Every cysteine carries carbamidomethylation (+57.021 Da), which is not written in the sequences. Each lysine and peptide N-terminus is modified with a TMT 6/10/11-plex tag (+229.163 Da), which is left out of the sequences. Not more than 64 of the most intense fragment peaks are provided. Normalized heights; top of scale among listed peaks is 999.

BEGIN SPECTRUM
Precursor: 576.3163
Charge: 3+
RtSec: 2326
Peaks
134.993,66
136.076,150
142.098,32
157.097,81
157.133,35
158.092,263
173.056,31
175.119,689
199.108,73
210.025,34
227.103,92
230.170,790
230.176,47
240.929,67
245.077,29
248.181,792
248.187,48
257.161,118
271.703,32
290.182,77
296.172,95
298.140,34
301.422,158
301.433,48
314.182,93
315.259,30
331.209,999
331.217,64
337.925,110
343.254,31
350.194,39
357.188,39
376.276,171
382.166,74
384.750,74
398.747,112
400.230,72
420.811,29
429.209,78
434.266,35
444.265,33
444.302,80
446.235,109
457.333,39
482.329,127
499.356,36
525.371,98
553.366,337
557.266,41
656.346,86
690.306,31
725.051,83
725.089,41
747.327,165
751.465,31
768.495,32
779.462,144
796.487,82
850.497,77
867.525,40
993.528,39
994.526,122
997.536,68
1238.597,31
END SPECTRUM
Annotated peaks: 175.119 is y1 +R, 331.209 is y3 +GV, 446.235 is y4 +D, 690.306 is y6 +DE, 747.327 is y7 +G, 343.254 is b1 +L, 499.356 is b2 +R, 796.487 is b5 +APE, 398.747 is b5^2+, 867.525 is b6 +A, 434.266 is b6^2+, 158.092 is y1-NH3, 257.161 is y2-NH3, 314.182 is y3-NH3, 429.209 is y4-NH3, 557.266 is y5-H2O, 482.329 is b2-NH3, 553.366 is b3-NH3, 779.462 is b5-NH3, 850.497 is b6-NH3, 315.259 is a1, 768.495 is a5, 157.097 is int GV, 173.056 is int GD, 199.108 is int PE-CO, 227.103 is int PE, 245.077 is int DE, 298.140 is int APE, 230.170 is tag ion
Top candidate: LRAPEALGDEDGVR 99%
Modified residues: only the fixed ones
Mass error: +3.4 ppm
Intensity explained: 61%
Cleavages seen: 9 of 13
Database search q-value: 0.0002
Protein: Josephin-2 (Josd2, Q9CR30)
Precursor neutral mass: 1725.927 Da
Order taken from the database: A3-E5, D9-E10, G12-V13

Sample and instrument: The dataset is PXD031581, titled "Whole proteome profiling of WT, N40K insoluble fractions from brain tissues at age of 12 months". The origin of the sample is Mus musculus. Sample conditions: run type: fraction series; material: hippocampus; time: 12 months of age; extract: RIPA-insoluble fraction (8 M urea, 2% SDS); tmt mix: wild type and N40K transgenic; fraction: 35. Enzymatic digestion was performed using trypsin. Spectra from Q Exactive HF, fragmentation method HCD.